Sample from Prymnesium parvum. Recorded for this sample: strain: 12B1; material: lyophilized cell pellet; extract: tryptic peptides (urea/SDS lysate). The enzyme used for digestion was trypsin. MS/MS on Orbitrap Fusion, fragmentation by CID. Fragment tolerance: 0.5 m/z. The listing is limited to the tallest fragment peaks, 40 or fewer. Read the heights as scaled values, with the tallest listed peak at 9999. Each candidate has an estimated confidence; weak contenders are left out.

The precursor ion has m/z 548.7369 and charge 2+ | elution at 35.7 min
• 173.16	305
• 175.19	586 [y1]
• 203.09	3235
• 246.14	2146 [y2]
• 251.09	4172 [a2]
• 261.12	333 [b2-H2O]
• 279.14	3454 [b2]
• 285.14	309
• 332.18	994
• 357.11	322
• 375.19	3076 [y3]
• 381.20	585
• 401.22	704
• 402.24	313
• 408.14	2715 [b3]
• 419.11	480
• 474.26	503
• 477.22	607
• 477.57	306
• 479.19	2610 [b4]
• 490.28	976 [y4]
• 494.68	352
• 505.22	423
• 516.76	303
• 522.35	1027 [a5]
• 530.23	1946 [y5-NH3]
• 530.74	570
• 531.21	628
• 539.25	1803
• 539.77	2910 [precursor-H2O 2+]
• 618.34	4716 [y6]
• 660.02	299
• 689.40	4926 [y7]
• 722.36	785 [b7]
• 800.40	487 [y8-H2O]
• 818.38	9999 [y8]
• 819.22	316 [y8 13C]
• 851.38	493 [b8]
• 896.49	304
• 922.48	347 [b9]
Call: FMEAAGDEAR 0.99
Modified residues: none
Elemental formula: C45H69N13O17S
Precursor error: -5.7 ppm
Bond coverage: 7 of 9
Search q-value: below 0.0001
Order not fixed by the main ion series: F1-M2, A5-G6